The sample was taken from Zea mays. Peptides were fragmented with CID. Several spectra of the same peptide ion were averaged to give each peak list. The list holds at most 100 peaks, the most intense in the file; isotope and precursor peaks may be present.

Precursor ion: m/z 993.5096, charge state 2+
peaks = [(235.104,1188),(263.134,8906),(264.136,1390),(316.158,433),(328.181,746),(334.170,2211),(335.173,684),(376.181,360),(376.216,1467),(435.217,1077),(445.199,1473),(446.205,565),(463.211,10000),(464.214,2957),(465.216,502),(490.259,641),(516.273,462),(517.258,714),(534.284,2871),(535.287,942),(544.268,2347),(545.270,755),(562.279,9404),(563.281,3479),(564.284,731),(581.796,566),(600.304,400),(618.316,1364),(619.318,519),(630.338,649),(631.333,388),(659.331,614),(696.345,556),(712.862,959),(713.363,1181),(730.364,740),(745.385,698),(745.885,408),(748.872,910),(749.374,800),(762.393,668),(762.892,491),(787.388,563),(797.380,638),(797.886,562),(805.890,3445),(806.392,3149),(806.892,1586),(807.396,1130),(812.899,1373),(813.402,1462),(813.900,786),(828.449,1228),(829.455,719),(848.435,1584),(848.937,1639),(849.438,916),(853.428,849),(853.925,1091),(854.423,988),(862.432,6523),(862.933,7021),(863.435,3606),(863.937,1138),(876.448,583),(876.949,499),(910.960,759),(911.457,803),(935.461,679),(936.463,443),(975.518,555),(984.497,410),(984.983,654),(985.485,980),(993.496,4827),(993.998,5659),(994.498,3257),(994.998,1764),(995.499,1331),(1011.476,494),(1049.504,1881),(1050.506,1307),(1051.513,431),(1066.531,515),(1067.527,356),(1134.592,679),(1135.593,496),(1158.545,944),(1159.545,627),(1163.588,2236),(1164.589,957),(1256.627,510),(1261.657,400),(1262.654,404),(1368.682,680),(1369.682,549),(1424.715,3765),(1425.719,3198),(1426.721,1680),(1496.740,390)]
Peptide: SFVEVPAGSHFPIQNLPF [confident, 99%]
Modified residues: none
Elemental formula: C95H136N22O25
Calculated mass: 1985.0047 Da
Intensity explained: 85%
Bonds covered: 14 of 17
Stretches of unproven order: S1-F2, S9-H10, P12-I13
Explained peaks: b_4 (463.21), b_5 (562.28), y_2 (263.13), b_16++ isotope (862.93), b_16++ (862.43), precursor++ isotope (994.00), precursor++ (993.50), y_13 (1424.72), b_16++ 2nd isotope (863.44), b_5 isotope (563.28), b_15++ (805.89), precursor++ 2nd isotope (994.50), y_13 isotope (1425.72), b_15++ isotope (806.39), b_4 isotope (464.21), a_5 (534.28), b_5-H2O (544.27), b_3 (334.17), precursor++ 3rd isotope (995.00), y_13 2nd isotope (1426.72), b_15++ 2nd isotope (806.89), b_4-H2O (445.20), y_3 (376.22), y_2 isotope (264.14), y_5 (618.32), y_7 (828.45), b_2 (235.10), y_13++ isotope (713.36), b_16++ 3rd isotope (863.94), b_15++ 3rd isotope (807.40), b_16-NH3++ (853.93), a_4 (435.22), b_16-NH3++ isotope (854.42), precursor-NH3++ isotope (985.49), y_13++ (712.86), b_11 (1158.55), a_5 isotope (535.29), b_14++ (748.87), b_16-H2O++ (853.43), b_17++ isotope (911.46), b_14++ isotope (749.37), b_17++ (910.96), b_5-H2O isotope (545.27), int VEV (328.18), b_7 (730.36), b_5 2nd isotope (564.28), y_7 isotope (829.46), b_3 isotope (335.17), b_13 (1368.68), y_14++ (762.39), precursor-NH3++ (984.98), y_4 (490.26), b_15-NH3++ (797.38), b_11 isotope (1159.55), b_6 (659.33), y_16++ (876.45), b_4-H2O isotope (446.21), b_8 (787.39), b_15-NH3++ isotope (797.89), y_8 (975.52), b_13 isotope (1369.68), y_5 isotope (619.32), y_11 (1256.63), b_4 2nd isotope (465.22), y_16++ isotope (876.95), b_10 (1011.48), y_14++ isotope (762.89), b_3-H2O (316.16), precursor-H2O++ (984.50), y_10++ (600.30), b_14 (1496.74), a_6 (631.33), int FVE (376.18)